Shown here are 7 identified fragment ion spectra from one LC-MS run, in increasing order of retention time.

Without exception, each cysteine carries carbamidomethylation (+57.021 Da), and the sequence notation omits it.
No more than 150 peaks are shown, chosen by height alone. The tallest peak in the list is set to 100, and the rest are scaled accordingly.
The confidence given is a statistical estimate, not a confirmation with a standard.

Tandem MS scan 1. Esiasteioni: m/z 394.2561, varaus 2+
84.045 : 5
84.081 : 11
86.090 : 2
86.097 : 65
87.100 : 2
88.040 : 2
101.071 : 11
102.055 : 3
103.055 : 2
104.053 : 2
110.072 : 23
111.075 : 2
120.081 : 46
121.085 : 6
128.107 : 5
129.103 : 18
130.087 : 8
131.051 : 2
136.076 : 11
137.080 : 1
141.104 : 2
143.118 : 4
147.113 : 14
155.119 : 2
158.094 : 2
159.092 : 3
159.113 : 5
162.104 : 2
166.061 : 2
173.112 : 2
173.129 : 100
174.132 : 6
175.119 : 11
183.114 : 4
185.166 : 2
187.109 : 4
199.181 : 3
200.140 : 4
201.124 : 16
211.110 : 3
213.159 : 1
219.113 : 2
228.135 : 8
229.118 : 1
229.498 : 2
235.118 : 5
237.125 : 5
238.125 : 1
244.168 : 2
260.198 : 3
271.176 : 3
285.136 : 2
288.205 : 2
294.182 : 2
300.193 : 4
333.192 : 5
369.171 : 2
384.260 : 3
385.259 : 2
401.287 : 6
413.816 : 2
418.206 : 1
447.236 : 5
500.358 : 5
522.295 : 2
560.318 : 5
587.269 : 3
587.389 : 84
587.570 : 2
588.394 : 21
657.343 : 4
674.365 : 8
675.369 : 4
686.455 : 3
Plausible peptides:
1. TVSVLLR, probability 99%
Error: +1.7 ppm
Explained intensity: 56%
Backbone bonds with an ion: 6 of 6
Stretches of unproven order: none
Fragment matches:
86.10,imm. L/I
87.10,imm. L/I iso1
158.09,y1-NH3+
159.11,int. VS-CO
173.13,a2+
174.13,a2+ iso1
175.12,y1+
183.11,b2-H2O+
185.17,int. VL-CO
187.11,int. VS
201.12,b2+
213.16,int. VL
271.18,y2-NH3+
288.21,y2+
300.19,int. SVL
384.26,y3-NH3+
401.29,y3+
500.36,y4+
587.39,y5+
588.39,y5+ iso1
686.46,y6+

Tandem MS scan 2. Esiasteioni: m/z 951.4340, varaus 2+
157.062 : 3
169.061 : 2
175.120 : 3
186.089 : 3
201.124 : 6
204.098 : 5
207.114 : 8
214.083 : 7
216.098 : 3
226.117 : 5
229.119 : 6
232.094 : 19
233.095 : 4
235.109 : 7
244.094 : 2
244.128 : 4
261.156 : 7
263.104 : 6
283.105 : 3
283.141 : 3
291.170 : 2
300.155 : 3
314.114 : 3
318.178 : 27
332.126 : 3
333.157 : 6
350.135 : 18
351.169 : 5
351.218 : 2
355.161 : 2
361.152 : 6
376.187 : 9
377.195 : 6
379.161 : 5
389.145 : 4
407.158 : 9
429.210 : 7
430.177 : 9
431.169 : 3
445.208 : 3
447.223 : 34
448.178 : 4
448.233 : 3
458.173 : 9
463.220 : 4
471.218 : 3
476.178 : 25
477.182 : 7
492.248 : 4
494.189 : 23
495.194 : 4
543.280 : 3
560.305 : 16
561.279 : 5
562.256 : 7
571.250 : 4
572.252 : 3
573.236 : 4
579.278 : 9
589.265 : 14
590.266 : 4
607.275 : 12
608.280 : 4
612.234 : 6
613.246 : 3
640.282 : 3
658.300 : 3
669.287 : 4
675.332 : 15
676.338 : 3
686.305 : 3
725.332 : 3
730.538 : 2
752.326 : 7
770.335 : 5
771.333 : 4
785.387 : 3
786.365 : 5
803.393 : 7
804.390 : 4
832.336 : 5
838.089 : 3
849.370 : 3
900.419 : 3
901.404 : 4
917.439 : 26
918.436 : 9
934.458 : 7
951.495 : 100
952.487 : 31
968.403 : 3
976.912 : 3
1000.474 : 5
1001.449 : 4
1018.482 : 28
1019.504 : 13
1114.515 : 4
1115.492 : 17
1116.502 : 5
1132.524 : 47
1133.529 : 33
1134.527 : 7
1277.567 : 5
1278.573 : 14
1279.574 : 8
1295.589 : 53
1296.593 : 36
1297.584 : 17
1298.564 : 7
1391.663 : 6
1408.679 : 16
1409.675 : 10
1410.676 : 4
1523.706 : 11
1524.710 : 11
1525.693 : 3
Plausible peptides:
1. SGSFDLYNTNQDIEGNK, probability 99%
Error: +5.0 ppm
Explained intensity: 71%
Backbone bonds with an ion: 13 of 16
Stretches of unproven order: S1-S3, N16-K17
Fragment matches:
201.12,int. DL-CO
204.10,a3+
207.11,int. SF-CO
214.08,b3-H2O+
216.10,int. NT
229.12,int. DL
232.09,b3+
233.10,b3+ iso1
235.11,int. SF
244.09,int. QD
244.13,y2-NH3+
261.16,y2+
263.10,int. FD
300.16,int. IEG
318.18,y3+
332.13,int. SFD-H2O
350.14,int. SFD
351.17,a4+
361.15,b4-H2O+
376.19,int. FDL
379.16,b4+
407.16,int. GSFD
429.21,y4-H2O+
447.22,y4+
463.22,int. SFDL
471.22,int. NQDI
476.18,b5-H2O+
477.18,b5-H2O+ iso1
492.25,int. LYNT
494.19,b5+
495.19,b5+ iso1
543.28,y5-NH3+
560.31,y5+
579.28,a6+
589.27,b6-H2O+
590.27,b6-H2O+ iso1
607.28,b6+
608.28,b6+ iso1
658.30,y6-NH3+
675.33,y6+
676.34,y6+ iso1
752.33,b7-H2O+
770.34,b7+
771.33,b7+ iso1
785.39,y7-H2O+
786.37,y7-NH3+
803.39,y7+
804.39,y7+ iso1
900.42,y8-NH3+
917.44,y8+
918.44,y8+ iso1
968.40,b9-NH3+
1000.47,y9-H2O+
1001.45,y9-NH3+
1018.48,y9+
1114.52,y10-H2O+
1115.49,y10-NH3+
1116.50,y10-NH3+ iso1
1132.52,y10+
1133.53,y10+ iso1
1134.53,y10+ iso2
1277.57,y11-H2O+
1278.57,y11-NH3+
1279.57,y11-NH3+ iso1
1295.59,y11+
1296.59,y11+ iso1
1391.66,y12-NH3+
1408.68,y12+
1409.68,y12+ iso1
1410.68,y12+ iso2
1523.71,y13+
1524.71,y13+ iso1

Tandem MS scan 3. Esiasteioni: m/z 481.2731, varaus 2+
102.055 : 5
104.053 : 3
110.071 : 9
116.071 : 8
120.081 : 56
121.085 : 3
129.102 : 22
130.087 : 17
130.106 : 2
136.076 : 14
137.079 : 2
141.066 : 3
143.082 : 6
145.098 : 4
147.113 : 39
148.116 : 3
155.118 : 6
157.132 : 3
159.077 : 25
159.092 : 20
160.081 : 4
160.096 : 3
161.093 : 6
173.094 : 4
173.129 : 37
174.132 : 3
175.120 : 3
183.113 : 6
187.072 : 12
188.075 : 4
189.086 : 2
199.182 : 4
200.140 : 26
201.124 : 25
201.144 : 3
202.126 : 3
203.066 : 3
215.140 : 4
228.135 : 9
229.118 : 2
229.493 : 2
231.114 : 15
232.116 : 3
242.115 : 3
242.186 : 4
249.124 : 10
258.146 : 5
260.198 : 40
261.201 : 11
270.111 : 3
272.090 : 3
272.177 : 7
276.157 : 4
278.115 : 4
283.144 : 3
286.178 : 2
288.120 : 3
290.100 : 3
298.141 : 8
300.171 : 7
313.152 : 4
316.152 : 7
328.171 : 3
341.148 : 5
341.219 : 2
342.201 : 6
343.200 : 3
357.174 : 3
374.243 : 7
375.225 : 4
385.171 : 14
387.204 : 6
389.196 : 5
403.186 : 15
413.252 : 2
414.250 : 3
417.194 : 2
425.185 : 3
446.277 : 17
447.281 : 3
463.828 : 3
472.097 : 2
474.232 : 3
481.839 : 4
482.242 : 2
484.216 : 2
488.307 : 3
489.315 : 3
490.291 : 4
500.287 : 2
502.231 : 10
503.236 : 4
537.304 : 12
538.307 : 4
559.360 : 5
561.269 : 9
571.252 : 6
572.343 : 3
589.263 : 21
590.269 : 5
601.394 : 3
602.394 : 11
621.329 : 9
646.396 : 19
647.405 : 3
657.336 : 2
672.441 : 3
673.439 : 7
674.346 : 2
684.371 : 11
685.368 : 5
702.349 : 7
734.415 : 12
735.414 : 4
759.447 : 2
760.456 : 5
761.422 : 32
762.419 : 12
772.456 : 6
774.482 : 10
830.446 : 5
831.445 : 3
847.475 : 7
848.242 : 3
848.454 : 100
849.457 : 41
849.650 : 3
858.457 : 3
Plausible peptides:
1. ISDSLWIK, probability 99%
Error: +3.8 ppm
Explained intensity: 52%
Backbone bonds with an ion: 7 of 7
Stretches of unproven order: none
Fragment matches:
129.10,y1-H2O+
130.09,y1-NH3+
130.11,y1-H2O+ iso1
147.11,y1+
148.12,y1+ iso1
159.09,imm. W
160.10,imm. W iso1
173.13,a2+
174.13,a2+ iso1
183.11,b2-H2O+
201.12,b2+
202.13,b2+ iso1
203.07,int. SD
242.19,y2-H2O+
260.20,y2+
261.20,y2+ iso1
272.09,int. SDS-H2O
272.18,int. LW-CO
290.10,int. SDS
298.14,b3-H2O+
300.17,int. LW
316.15,b3+
385.17,b4-H2O+
387.20,int. SLW
403.19,b4+
446.28,y3+
447.28,y3+ iso1
500.29,int. SLWI
502.23,int. DSLW
503.24,int. DSLW iso1
559.36,y4+
646.40,y5+
647.41,y5+ iso1
702.35,b6+
761.42,y6+
762.42,y6+ iso1
830.45,y7-H2O+
831.45,y7-H2O+ iso1
848.45,y7+
849.46,y7+ iso1

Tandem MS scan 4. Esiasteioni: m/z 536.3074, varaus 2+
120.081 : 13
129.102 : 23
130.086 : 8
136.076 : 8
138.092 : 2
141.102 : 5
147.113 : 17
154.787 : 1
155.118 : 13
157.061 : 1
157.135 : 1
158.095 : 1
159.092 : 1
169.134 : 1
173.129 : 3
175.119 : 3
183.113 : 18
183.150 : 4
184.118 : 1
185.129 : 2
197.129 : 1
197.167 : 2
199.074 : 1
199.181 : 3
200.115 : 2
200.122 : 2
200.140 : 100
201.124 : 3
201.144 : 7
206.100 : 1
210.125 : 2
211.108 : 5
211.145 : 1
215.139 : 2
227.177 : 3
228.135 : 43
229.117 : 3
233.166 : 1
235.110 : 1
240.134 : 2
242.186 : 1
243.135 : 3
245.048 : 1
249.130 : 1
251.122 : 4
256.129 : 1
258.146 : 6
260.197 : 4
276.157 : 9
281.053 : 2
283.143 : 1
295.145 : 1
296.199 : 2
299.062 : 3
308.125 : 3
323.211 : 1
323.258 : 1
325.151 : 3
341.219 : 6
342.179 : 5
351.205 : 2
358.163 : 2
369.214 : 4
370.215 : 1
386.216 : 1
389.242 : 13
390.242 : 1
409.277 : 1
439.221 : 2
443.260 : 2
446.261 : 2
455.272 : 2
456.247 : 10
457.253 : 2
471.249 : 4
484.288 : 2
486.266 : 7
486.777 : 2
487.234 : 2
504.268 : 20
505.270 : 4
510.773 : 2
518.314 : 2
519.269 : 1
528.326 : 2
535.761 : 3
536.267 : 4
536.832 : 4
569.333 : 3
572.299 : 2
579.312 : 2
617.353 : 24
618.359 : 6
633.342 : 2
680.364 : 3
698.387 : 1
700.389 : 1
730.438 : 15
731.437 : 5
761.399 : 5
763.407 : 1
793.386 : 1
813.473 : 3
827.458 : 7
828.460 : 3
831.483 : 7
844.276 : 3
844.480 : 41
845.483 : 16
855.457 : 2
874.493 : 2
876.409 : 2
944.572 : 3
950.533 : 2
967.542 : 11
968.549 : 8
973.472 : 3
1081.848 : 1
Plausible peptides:
1. NLNIIDLEK, probability 99%
Error: +2.9 ppm
Explained intensity: 64%
Backbone bonds with an ion: 7 of 8
Stretches of unproven order: N1-L2
Fragment matches:
129.10,y1-H2O+
130.09,y1-NH3+
147.11,y1+
199.18,int. II-CO
200.14,a2+
201.12,int. ID-CO
201.14,a2+ iso1
210.13,b2-H2O+
211.11,b2-NH3+
215.14,int. LE-CO
227.18,int. II
228.14,b2+
229.12,int. ID
243.14,int. LE
258.15,y2-H2O+
276.16,y2+
325.15,b3-NH3+
341.22,int. LNI
342.18,b3+
358.16,int. DLE
389.24,y3+
390.24,y3+ iso1
456.25,int. NIID
457.25,int. NIID iso1
471.25,int. IDLE
504.27,y4+
505.27,y4+ iso1
617.35,y5+
618.36,y5+ iso1
730.44,y6+
731.44,y6+ iso1
827.46,y7-NH3+
828.46,y7-NH3+ iso1
844.48,y7+
845.48,y7+ iso1
Looks chimeric with: KIELTDILK (2+), giving b2+ 242.19, y2+ 260.20, b6+ 700.39, b7+ 813.47, y7+ 831.48, y8+ 944.57

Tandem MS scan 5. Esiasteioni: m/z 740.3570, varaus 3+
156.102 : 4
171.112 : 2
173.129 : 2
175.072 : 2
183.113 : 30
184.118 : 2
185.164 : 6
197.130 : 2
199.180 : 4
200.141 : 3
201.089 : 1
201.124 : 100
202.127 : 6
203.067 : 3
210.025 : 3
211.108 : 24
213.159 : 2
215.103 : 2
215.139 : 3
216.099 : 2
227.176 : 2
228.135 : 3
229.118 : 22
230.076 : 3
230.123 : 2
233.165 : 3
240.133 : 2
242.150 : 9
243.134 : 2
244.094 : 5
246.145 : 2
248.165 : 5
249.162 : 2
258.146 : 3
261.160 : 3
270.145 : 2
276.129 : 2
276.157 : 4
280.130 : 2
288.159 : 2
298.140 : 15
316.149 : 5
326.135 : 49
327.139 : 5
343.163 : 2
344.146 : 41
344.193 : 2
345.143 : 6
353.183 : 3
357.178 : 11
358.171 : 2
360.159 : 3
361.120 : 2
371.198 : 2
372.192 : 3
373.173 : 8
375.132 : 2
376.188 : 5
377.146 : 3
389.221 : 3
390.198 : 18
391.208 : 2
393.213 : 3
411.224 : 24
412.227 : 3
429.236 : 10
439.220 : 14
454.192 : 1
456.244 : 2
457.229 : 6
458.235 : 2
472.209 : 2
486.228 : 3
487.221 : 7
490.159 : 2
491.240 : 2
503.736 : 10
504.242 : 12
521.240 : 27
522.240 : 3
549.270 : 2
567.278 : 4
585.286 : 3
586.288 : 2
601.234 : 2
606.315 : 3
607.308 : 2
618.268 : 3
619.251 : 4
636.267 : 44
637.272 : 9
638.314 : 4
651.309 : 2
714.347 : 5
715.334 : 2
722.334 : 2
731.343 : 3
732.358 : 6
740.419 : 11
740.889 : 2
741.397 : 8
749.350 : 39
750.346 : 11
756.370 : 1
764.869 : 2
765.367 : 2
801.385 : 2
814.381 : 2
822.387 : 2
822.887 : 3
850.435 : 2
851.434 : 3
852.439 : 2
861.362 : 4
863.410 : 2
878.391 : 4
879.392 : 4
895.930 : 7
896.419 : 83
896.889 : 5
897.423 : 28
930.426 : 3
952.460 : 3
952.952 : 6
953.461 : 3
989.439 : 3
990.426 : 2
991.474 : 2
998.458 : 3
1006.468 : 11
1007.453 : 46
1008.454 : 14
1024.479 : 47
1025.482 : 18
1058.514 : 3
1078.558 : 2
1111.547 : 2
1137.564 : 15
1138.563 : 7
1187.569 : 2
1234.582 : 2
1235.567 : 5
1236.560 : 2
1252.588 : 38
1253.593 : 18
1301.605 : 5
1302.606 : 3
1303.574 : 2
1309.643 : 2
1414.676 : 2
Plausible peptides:
1. DSILFDNINEKEYFNETK, probability 90%
Error: +2.8 ppm
Explained intensity: 12%
Backbone bonds with an ion: 14 of 17
Stretches of unproven order: D1-S2, N15-E16, T17-K18
Fragment matches:
175.07,a2+
203.07,b2+
248.17,y2+
288.16,a3+
298.14,b3-H2O+
316.15,b3+
411.22,b4-H2O+
412.23,b4-H2O+ iso1
429.24,b4+
491.24,y4+
521.24,y8-NH3++
585.29,y9-H2O++
638.31,y5+
651.31,y10++
756.37,y12-NH3++
764.87,y12++
765.37,y12++ iso1
801.39,y6+
822.39,y13++
822.89,y13++ iso1
895.93,y14++
930.43,y7+
952.46,y15++
1058.51,y8+
1187.57,y9+
1301.61,y10+
1302.61,y10+ iso1
1414.68,y11+

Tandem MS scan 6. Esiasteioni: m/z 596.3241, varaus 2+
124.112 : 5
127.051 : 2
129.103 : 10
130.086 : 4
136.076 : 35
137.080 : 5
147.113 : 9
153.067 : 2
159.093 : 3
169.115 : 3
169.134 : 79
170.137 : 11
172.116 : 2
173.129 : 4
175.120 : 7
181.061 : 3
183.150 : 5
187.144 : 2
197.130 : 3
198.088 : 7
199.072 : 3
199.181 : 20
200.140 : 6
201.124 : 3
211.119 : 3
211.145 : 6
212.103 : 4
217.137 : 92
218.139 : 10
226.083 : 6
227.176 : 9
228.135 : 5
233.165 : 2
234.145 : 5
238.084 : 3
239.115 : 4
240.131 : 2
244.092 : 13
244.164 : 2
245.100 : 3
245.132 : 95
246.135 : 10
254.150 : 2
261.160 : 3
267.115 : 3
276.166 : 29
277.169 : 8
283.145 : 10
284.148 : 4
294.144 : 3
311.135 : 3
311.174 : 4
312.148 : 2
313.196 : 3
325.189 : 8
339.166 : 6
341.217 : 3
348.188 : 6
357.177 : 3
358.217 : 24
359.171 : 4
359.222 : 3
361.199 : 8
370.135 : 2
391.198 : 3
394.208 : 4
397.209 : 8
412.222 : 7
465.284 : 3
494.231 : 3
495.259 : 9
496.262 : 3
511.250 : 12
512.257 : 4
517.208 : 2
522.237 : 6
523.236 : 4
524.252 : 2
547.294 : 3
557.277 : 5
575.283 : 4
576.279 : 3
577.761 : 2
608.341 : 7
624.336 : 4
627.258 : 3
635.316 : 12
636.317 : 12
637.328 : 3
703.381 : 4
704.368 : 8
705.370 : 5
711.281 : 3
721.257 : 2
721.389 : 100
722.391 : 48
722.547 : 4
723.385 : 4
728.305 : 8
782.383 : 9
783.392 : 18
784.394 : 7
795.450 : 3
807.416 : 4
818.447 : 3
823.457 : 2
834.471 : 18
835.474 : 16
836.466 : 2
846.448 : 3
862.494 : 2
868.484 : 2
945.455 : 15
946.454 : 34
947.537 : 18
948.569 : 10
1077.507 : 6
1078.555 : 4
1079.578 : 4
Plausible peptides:
1. ENLLNIFNSK, probability 90%
Error: +3.4 ppm
Explained intensity: 8%
Backbone bonds with an ion: 7 of 9
Stretches of unproven order: E1-N2, L4-N5
Fragment matches:
129.10,y1-H2O+
130.09,y1-NH3+
147.11,y1+
226.08,b2-H2O+
234.15,y2+
244.09,b2+
339.17,b3-H2O+
348.19,y3+
357.18,b3+
495.26,y4+
496.26,y4+ iso1
608.34,y5+
704.37,y6-H2O+
705.37,y6-H2O+ iso1
818.45,y7-NH3+
Looks chimeric with: LMYFLMDTR (2+), giving y1+ 175.12, b2+ 245.13, y2+ 276.17, y4+ 522.24, y5+ 635.32, y6+ 782.38, y7+ 945.46

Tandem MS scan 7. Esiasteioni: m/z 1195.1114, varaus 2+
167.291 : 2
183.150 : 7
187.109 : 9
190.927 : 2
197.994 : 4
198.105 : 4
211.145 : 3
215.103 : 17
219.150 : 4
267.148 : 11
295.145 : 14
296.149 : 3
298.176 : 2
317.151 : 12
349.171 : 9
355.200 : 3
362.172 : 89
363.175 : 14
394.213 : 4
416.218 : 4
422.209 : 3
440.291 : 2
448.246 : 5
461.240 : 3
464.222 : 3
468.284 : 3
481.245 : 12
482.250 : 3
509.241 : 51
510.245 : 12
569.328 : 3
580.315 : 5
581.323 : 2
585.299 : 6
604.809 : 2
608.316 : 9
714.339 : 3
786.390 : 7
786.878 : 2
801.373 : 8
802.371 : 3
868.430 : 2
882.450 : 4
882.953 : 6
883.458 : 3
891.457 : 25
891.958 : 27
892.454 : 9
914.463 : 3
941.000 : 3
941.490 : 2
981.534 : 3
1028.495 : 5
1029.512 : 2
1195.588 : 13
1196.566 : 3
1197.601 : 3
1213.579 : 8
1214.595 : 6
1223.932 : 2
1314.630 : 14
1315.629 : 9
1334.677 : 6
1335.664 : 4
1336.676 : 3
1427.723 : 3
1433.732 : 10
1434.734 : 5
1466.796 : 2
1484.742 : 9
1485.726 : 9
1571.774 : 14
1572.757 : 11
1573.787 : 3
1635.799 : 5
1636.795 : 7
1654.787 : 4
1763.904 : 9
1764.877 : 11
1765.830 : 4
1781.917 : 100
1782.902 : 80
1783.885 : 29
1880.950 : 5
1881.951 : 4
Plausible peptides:
1. DVFFVPISGLTGQNLSEHVSDK, probability 99%
Error: +5.1 ppm
Explained intensity: 69%
Backbone bonds with an ion: 16 of 21
Stretches of unproven order: D1-V2, P6-I7, G12-Q13, S20-K22
Fragment matches:
183.15,int. PI-CO
187.11,a2+
211.15,int. PI
215.10,b2+
267.15,int. FF-CO
295.15,int. FF
296.15,int. FF iso1
298.18,int. PIS
349.17,y3+
355.20,int. PISG
362.17,b3+
363.18,b3+ iso1
394.21,int. VFF
448.25,y4+
468.28,int. PISGL
481.25,a4+
482.25,a4+ iso1
509.24,b4+
510.25,b4+ iso1
569.33,int. PISGLT
580.32,a5+
581.32,a5+ iso1
585.30,y5+
608.32,b5+
714.34,y6+
786.39,y15++
801.37,y7+
802.37,y7+ iso1
882.45,y17-H2O++
882.95,y17-NH3++
883.46,y17-NH3++ iso1
891.46,y17++
891.96,y17++ iso1
892.45,y17++ iso2
914.46,y8+
941.00,y18++
1028.50,y9+
1213.58,y11+
1314.63,y12+
1315.63,y12+ iso1
1427.72,y13+
1484.74,y14+
1571.77,y15+
1763.90,y17-H2O+
1764.88,y17-NH3+
1781.92,y17+
1880.95,y18+
1881.95,y18+ iso1

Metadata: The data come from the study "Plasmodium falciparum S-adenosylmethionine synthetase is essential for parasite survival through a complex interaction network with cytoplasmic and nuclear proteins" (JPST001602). Biotin labelling (50 µM); streptavidin bead enrichment; SP3 tryptic digestion; nanoLC on HSS-T3 C18 with a 40-min gradient; Orbitrap Exploris 480 positive-mode DDA Top10; label-free quantification in MaxQuant; three technical replicates. Experimental condition: organism: Plasmodium falciparum; strain: NF54; extract: streptavidin pull-down of biotinylated proteins; method: nanoLC-MS/MS Orbitrap Exploris 480 DDA positive mode. Enzyme: trypsin. The spectra were recorded with HCD fragmentation.